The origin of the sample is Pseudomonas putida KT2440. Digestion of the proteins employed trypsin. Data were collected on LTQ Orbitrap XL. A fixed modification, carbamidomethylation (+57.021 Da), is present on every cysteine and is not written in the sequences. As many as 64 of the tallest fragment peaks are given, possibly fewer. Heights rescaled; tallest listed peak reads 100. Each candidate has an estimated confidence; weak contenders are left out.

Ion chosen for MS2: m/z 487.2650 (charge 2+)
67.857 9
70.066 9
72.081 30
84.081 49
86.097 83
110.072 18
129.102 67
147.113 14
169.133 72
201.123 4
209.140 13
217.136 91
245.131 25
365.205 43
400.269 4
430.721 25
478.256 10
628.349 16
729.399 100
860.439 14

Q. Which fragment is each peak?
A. [(147.11, "y1"), (400.27, "y3"), (628.35, "y5"), (729.40, "y6"), (365.21, "y6++"), (860.44, "y7"), (430.72, "y7++"), (245.13, "b2"), (129.10, "y1-H2O"), (217.14, "a2"), (478.26, "parent-H2O++"), (70.07, "imm P"), (84.08, "imm K-NH3"), (86.10, "imm L/I")]

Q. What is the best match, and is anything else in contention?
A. {"LMTNNPRK": "99%"}